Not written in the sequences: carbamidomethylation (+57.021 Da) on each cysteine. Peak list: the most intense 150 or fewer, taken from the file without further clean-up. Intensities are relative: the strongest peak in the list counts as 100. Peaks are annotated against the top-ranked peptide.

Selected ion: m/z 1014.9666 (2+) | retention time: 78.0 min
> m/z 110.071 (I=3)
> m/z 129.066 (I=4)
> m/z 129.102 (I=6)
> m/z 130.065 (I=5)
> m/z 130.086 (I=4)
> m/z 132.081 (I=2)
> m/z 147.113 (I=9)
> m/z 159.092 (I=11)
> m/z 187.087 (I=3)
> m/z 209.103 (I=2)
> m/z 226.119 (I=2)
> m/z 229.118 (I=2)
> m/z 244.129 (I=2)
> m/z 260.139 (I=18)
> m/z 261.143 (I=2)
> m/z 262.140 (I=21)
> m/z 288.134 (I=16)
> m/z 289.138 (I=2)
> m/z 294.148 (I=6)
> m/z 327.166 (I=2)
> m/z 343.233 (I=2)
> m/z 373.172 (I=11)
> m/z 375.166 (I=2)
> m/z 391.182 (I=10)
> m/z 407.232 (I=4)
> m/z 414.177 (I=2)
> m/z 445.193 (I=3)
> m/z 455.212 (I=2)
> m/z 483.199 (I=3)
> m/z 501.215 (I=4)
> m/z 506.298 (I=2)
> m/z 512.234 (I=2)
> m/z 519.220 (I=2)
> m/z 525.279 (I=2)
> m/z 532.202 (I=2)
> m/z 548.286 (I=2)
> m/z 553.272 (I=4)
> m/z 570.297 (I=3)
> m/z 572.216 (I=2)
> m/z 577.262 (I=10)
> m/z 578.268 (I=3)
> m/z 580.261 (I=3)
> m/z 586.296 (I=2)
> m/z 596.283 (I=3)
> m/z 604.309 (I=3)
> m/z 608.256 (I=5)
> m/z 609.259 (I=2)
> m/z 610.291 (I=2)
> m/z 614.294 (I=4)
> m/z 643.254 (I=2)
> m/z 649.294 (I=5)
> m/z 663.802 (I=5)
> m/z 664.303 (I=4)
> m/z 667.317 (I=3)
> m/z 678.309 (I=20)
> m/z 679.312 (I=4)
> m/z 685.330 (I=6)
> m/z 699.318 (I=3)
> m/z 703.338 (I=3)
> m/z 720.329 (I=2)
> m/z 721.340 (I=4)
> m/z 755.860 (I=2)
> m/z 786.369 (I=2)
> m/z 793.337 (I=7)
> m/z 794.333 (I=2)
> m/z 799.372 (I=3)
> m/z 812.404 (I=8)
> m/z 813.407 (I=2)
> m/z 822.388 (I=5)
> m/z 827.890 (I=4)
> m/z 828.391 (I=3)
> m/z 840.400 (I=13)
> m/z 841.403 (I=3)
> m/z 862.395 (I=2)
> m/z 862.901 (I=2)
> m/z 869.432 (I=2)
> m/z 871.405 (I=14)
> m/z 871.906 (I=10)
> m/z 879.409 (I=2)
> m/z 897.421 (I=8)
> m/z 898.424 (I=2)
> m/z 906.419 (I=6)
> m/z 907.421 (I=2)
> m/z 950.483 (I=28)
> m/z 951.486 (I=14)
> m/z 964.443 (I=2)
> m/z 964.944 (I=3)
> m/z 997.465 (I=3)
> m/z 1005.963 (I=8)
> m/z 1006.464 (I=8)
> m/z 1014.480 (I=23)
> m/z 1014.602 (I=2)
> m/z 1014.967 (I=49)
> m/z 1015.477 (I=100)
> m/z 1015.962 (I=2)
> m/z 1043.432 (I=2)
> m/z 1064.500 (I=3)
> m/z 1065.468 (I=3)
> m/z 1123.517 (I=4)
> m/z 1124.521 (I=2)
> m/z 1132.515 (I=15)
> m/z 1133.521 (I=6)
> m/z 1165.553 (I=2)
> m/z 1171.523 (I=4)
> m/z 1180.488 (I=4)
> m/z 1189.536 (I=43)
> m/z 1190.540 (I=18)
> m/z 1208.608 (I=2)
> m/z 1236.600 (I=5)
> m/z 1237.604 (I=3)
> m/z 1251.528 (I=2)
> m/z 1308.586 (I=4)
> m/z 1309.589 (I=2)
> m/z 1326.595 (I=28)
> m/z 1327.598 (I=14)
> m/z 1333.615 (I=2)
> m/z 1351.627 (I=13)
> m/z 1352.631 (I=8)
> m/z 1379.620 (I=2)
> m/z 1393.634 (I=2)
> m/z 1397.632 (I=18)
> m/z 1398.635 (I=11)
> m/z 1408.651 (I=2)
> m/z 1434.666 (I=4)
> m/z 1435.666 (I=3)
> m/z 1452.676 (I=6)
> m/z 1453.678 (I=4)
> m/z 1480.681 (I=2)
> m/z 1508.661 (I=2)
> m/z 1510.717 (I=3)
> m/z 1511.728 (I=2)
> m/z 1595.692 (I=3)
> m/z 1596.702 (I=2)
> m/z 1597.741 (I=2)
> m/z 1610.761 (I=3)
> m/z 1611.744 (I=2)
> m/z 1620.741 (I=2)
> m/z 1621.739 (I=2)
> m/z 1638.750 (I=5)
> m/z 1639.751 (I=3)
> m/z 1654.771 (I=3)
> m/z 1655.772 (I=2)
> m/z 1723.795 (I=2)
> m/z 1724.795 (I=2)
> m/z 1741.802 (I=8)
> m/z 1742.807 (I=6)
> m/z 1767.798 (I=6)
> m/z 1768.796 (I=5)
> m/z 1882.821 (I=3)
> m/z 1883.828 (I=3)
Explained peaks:
* 147.11 = y1
* 262.14 = y2
* 391.18 = y3
* 577.26 = y4
* 678.31 = y5
* 793.34 = y6
* 906.42 = y7
* 1132.52 = y9
* 1189.54 = y10
* 1326.60 = y11
* 663.80 = y11++
* 1397.63 = y12
* 699.32 = y12++
* 1510.72 = y13
* 755.86 = y13++
* 1597.74 = y14
* 799.37 = y14++
* 1654.77 = y15
* 827.89 = y15++
* 1741.80 = y16
* 871.41 = y16++
* 964.44 = y17++
* 288.13 = b2
* 375.17 = b3
* 519.22 = b5
* 703.34 = b7
* 840.40 = b8
* 897.42 = b9
* 1123.52 = b11
* 1236.60 = b12
* 1351.63 = b13
* 1452.68 = b14
* 1638.75 = b15
* 1767.80 = b16
* 1882.82 = b17
* 129.10 = y1-H2O
* 130.09 = y1-NH3
* 244.13 = y2-H2O
* 373.17 = y3-H2O
* 1171.52 = y10-H2O
* 1308.59 = y11-H2O
* 1379.62 = y12-H2O
* 1723.80 = y16-H2O
* 862.40 = y16-H2O++
* 414.18 = b4-H2O
* 614.29 = b6-H2O
* 685.33 = b7-H2O
* 822.39 = b8-H2O
* 879.41 = b9-H2O
* 1333.62 = b13-H2O
* 667.32 = b13-H2O++
* 1434.67 = b14-H2O
* 1620.74 = b15-H2O
* 260.14 = a2
* 812.40 = a8
* 869.43 = a9
* 1208.61 = a12
* 1610.76 = a15
* 1005.96 = prec-H2O++
* 1014.97 = prec++
* 209.10 = AH internal
* 229.12 = LD internal
* 455.21 = PELD internal
* 532.20 = DTWE internal
* 110.07 = imm. H
* 159.09 = imm. W
* 261.14 = a2 isotope
* 289.14 = b2 isotope
* 578.27 = y4 isotope
* 664.30 = y11++ isotope
* 679.31 = y5 isotope
* 794.33 = y6 isotope
* 813.41 = a8 isotope
* 828.39 = y15++ isotope
* 841.40 = b8 isotope
* 862.90 = y16-H2O++ isotope
* 871.91 = y16++ isotope
* 898.42 = b9 isotope
* 907.42 = y7 isotope
* 964.94 = y17++ isotope
* 1006.46 = prec-H2O++ isotope
* 1015.48 = prec++ isotope
* 1124.52 = b11 isotope
* 1133.52 = y9 isotope
* 1190.54 = y10 isotope
* 1237.60 = b12 isotope
* 1309.59 = y11-H2O isotope
* 1327.60 = y11 isotope
* 1352.63 = b13 isotope
* 1398.64 = y12 isotope
* 1435.67 = b14-H2O isotope
* 1453.68 = b14 isotope
* 1511.73 = y13 isotope
* 1621.74 = b15-H2O isotope
* 1639.75 = b15 isotope
* 1655.77 = y15 isotope
* 1724.80 = y16-H2O isotope
* 1742.81 = y16 isotope
* 1768.80 = b16 isotope
* 1883.83 = b17 isotope
Top candidate: TWSGSIAHGPELDTWEDK
Estimated probability: 0.99
Lower-ranked matches: nothing close
Mods: none; Calculated mass: 2027.9225 Da; Precursor mass error: -1.9 ppm; Explained intensity: 80%; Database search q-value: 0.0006; Protein: BLOC-1-related complex subunit 6 (Borcs6, Q9D6W8); Observed mass: 2027.919 Da

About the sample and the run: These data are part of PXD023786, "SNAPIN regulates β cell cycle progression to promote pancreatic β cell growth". The origin of the sample is Mus musculus. Sample details: strain: Min6; material: pancreatic beta cell line cells; treatment: anti-Flag pull-down; extract: Flag immunoprecipitation eluate. The digest was prepared with trypsin. These are HCD spectra acquired on Orbitrap Fusion Lumos.